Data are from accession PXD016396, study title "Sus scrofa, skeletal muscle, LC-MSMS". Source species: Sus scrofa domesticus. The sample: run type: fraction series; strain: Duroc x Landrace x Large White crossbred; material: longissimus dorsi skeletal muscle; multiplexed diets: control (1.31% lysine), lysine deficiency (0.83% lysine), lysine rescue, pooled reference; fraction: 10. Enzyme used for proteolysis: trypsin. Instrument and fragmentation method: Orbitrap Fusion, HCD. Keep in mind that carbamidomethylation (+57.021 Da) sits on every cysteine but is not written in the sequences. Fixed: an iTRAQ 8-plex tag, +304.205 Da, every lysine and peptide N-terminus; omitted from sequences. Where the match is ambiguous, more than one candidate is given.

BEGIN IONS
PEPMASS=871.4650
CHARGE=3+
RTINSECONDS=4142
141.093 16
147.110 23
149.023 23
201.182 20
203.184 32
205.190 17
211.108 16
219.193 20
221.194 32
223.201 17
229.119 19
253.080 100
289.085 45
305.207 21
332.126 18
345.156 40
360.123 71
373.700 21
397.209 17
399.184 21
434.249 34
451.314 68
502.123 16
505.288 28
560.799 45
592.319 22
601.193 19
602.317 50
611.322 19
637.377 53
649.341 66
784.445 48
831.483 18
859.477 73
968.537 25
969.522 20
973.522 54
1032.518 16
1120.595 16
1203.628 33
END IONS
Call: EASGPINFTVFLTM(+15.99)FGEK
Chance of being right: 99%
Mods: oxidation on M14; Chemical formula: C106[13C]14H186N26[15N]2O34S; Theoretical neutral mass: 2611.3817 Da; Matched intensity: 40%; Bond coverage: 11 of 17; Neutral mass: 2611.373 Da; Residues the ladder does not order: P5-I6, T9-L12, T13-M14, G16-E17
Fragment annotation: {"b1": 434.25, "y1": 451.31, "b2": 505.29, "b3": 592.32, "y3": 637.38, "b4": 649.34, "y4": 784.45, "a6": 831.48, "b6": 859.48, "b7": 973.52, "y6": 1032.52, "b8": 1120.60, "b9-H2O": 1203.63}